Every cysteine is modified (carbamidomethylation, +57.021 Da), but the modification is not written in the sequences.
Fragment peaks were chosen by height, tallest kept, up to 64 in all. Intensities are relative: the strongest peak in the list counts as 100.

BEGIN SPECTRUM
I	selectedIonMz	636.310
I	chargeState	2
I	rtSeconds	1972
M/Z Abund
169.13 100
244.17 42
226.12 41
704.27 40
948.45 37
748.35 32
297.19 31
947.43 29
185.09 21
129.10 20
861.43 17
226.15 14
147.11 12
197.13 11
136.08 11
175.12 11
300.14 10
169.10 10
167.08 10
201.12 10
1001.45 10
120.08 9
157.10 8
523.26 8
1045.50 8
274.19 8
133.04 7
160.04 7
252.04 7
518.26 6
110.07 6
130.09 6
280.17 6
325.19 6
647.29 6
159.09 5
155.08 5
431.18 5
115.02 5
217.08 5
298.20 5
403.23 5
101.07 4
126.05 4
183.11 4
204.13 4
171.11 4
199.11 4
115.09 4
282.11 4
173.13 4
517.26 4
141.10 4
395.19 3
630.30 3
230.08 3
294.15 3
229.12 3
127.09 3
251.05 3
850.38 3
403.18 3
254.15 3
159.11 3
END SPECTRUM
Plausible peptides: {"AGPVPAMMTGDPK": 0.99}
PTMs: none; Monoisotopic mass: 1270.6050 Da; Matched intensity: 32%; Bond coverage: 6 of 12; Protein match: Dienelactone hydrolase domain-containing protein (RRG08_002496, A0AAE1DTV9); Species: Elysia crispata; Order taken from the database: A1-P3, A6-M8, T9-D11
Peak labels: 244.17 [y(2)]; 226.12 [b(3)]; 297.19 [a(4)]; 947.43 [y(9)]; 129.10 [y(1)-H2O]; 226.15 [y(2)-H2O]; 147.11 [y(1)]; 300.14 [PAM internal]; 130.09 [y(1)-NH3]; 325.19 [b(4)]; 431.18 [PAMM internal]; 101.07 [a(2)]; 517.26 [y(5)]; 630.30 [y(6)-H2O]; 850.38 [y(8)]; 254.15 [GPV internal]

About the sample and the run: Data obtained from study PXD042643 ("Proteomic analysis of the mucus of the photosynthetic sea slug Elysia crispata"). Organism of origin: Elysia crispata. The study characterises the protein composition of mucus secreted by the photosynthetic sea slug Elysia crispata. Mucus was collected from laboratory-reared adults as three pooled samples (seven animals each) to assess sampling reproducibility and annotate mucus protein functions. Conditions of this sample: material: mucus; time: adult. For digestion, trypsin was used. Instrument used: Q Exactive. Fragmentation used: HCD.